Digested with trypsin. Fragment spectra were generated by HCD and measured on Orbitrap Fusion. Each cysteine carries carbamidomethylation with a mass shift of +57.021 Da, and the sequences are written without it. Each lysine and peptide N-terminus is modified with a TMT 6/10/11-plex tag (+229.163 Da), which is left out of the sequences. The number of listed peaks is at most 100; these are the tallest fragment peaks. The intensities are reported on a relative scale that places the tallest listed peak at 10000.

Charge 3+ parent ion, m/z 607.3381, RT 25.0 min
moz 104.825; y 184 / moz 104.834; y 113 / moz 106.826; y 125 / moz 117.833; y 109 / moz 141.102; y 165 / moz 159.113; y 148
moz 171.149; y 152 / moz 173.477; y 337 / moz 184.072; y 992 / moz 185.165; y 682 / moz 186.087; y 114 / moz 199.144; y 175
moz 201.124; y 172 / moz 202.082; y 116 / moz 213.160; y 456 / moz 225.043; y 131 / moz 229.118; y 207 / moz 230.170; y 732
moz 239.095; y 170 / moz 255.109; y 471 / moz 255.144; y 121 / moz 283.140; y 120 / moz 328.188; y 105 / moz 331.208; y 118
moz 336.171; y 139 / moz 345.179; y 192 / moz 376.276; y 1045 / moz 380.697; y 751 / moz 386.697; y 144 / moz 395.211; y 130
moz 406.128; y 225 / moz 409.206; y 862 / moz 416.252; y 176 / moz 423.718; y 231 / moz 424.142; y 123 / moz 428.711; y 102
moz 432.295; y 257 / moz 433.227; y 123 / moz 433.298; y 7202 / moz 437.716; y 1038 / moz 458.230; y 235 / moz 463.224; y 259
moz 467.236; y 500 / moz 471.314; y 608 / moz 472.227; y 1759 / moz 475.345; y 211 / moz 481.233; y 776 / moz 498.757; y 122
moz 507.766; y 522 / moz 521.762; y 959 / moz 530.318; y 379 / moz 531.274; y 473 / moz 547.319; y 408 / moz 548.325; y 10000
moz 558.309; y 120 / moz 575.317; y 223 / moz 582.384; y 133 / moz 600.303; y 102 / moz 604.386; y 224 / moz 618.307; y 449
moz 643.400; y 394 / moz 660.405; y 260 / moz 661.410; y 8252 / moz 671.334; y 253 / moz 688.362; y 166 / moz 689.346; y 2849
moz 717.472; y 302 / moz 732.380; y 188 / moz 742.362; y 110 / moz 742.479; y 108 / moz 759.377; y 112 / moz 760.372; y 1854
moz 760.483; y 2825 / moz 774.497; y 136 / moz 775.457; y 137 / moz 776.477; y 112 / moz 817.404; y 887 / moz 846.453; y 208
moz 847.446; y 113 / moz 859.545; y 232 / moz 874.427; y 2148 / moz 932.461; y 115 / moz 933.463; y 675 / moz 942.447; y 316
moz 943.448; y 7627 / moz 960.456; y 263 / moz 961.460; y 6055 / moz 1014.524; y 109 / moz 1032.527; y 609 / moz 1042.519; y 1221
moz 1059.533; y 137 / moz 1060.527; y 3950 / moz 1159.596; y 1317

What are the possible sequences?
WDSAAGGSVVLDGK 99%

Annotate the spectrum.
171.149 int VV-CO | 184.072 int GGS-H2O | 185.165 int VL-CO | 186.087 int AGG | 199.144 int VV | 201.124 int LD-CO | 202.082 int GGS | 213.160 int VL | 229.118 int LD | 230.170 intact tag | 328.188 int VLD | 331.208 y4++ | 376.276 y1+ | 416.252 b1+ | 433.298 y2+ | 530.318 y3-H2O+ | 531.274 b2+ | 548.325 y3+ | 600.303 b3-H2O+ | 618.307 b3+ | 643.400 y4-H2O+ | 661.410 y4+ | 671.334 b4-H2O+ | 689.346 b4+ | 760.483 y5+ | 817.404 b6+ | 859.545 y6+ | 874.427 b7+ | 933.463 a8+ | 943.448 b8-H2O+ | 961.460 b8+ | 1032.527 a9+ | 1042.519 b9-H2O+ | 1060.527 b9+ | 1159.596 b10+